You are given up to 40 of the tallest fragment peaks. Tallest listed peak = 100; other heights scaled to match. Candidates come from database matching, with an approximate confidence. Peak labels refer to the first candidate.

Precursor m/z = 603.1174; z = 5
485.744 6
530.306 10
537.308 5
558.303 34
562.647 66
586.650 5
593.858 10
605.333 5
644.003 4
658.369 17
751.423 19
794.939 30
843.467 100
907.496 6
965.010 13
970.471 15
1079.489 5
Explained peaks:
537.31  y10^2
593.86  y11^2
658.37  y12^2
751.42  y14^2
794.94  y15^2
530.31  y15^3
843.47  y16^2
562.65  y16^3
907.50  y18^2
605.33  y18^3
965.01  y19^2
558.30  b6
970.47  b10
485.74  b10^2
ID: AGRSSVPSNNIDGAPSSVELSKNRVAVGSR, probability 90%
Formula: C123H211N43O45 | Calculated monoisotopic mass: 3010.5544 Da | Precursor mass error: -1.3 ppm | Explained intensity: 96%

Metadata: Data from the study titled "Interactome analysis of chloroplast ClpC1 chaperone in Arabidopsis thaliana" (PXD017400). Taxonomy: Arabidopsis thaliana. Sample conditions: material: rosette leaf, StrepTactin affinity eluate. The digesting enzyme was trypsin. The instrument was Q Exactive.